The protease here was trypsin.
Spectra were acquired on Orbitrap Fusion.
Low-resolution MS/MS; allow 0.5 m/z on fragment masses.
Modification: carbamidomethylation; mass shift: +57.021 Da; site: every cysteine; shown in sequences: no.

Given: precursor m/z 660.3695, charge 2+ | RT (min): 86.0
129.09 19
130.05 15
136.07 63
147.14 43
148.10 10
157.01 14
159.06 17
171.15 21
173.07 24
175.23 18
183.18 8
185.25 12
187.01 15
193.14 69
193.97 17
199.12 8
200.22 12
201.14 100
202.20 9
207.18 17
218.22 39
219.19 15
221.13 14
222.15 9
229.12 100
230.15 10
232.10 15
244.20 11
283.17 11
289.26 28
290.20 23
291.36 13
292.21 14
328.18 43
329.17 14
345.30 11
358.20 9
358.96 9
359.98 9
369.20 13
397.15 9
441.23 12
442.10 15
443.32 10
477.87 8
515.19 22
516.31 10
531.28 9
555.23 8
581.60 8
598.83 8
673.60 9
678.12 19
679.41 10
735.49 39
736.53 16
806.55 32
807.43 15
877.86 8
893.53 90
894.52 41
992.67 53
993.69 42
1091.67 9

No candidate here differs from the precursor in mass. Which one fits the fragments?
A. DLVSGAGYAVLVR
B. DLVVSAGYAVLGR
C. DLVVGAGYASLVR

B.

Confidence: 0.99
Fragment matches: immonium Y = 136.07, y1 = 175.23, a2 = 201.14, b2 = 229.12, y2 = 232.10, b3 = 328.18, y3 = 345.30, y5 = 515.19, y5 M+1 = 516.31, y7 = 735.49, y7 M+1 = 736.53, y8 = 806.55, y8 M+1 = 807.43, y9 = 893.53, y9 M+1 = 894.52, y10 = 992.67, y10 M+1 = 993.69, y11 = 1091.67